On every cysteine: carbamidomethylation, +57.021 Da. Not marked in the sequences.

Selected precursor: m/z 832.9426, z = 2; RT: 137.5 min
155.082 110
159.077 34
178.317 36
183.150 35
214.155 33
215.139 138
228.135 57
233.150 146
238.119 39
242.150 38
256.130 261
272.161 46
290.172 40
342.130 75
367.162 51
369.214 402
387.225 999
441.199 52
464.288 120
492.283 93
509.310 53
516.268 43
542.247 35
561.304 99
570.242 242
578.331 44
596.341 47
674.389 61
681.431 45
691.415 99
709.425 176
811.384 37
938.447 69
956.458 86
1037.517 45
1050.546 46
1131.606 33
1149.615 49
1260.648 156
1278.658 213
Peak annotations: y2 +TL = 233.150, y3 +G = 290.172, y4 +P = 387.225, y5 +E = 516.268, y9 = 956.458, b2 +QI = 242.150, b5 +GPI = 509.310, b6 +S = 596.341, b7 +L = 709.425, b10 +PED = 1050.546, b11 +V = 1149.615, b12 +E = 1278.658, y2-H2O = 215.139, y3-H2O = 272.161, y4-H2O = 369.214, y9-H2O = 938.447, b5-NH3 = 492.283, b6-H2O = 578.331, b7-H2O = 691.415, b11-H2O = 1131.606, b12-H2O = 1260.648, a2 = 214.155, a7 = 681.431, GP internal = 155.082, GT internal = 159.077, PGT-H2O internal = 238.119, PGT internal = 256.130, PED internal = 342.130, PEDV internal = 441.199, PEDVE internal = 570.242
Peptide: QIGPISLPEDVEPGTL
Estimated confidence: 0.99
Not ruled out: nothing close
Chemical formula: C74H121N17O26 | Share of listed intensity explained: 87% | Backbone bonds with an ion: 9 of 15 | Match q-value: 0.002 | Termini: one end was not made by the enzyme | Stretches of unproven order: Q1-I2, G3-I5, P8-D10, T15-L16

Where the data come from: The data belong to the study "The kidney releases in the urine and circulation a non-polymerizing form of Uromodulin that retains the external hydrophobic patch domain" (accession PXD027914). Organism(s): Homo sapiens. Experimental condition: method: Orbitrap Fusion Lumos, chymotrypsin digest, EThcD. The protease here was chymotrypsin. Ion dissociation was performed by HCD.